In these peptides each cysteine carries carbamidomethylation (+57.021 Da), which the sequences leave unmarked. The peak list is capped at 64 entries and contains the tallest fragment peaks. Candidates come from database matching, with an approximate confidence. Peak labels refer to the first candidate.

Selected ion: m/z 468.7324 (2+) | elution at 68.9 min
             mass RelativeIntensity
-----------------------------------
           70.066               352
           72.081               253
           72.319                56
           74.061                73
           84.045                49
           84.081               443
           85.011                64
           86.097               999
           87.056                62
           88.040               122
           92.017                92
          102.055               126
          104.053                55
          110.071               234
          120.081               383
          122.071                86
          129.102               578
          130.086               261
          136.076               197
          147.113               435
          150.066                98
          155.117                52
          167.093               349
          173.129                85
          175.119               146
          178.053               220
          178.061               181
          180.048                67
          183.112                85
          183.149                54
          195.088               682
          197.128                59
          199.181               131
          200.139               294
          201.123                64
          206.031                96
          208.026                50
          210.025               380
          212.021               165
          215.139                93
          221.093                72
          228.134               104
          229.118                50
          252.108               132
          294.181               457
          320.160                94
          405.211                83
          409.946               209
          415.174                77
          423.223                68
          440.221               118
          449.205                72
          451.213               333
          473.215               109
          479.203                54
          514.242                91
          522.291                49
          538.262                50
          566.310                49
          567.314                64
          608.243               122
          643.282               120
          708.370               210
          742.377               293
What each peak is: 72.081 -> immonium V | 84.045 -> immonium E-H2O | 84.081 -> immonium K-NH3 | 102.055 -> immonium E | 110.071 -> immonium H | 120.081 -> immonium F | 129.102 -> y1-H2O | 130.086 -> y1-NH3 | 136.076 -> immonium Y | 147.113 -> y1 | 167.093 -> a2 | 195.088 -> b2 | 252.108 -> b3 | 294.181 -> y2 | 320.160 -> internal-GYV | 405.211 -> y3-H2O | 415.174 -> b4 | 423.223 -> y3 | 440.221 -> y7^2 | 449.205 -> internal-GYVE | 514.242 -> b5 | 522.291 -> y4 | 643.282 -> b6 | 742.377 -> y6
Leading candidate: GHGYVEFK [0.99]
Mods: none; Error: +0.1 ppm; Intensity explained: 50%; Backbone bonds with an ion: 7 of 7; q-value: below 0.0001; Measured neutral mass: 935.450 Da; Order not shown by the fragments: none

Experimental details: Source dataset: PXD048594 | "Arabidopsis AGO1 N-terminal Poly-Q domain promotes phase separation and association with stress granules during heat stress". The sample was prepared from Arabidopsis thaliana. Recorded for this sample: material: seedlings, GFP immunoprecipitate. The proteins had been digested by trypsin. Spectrometer: Q Exactive Plus.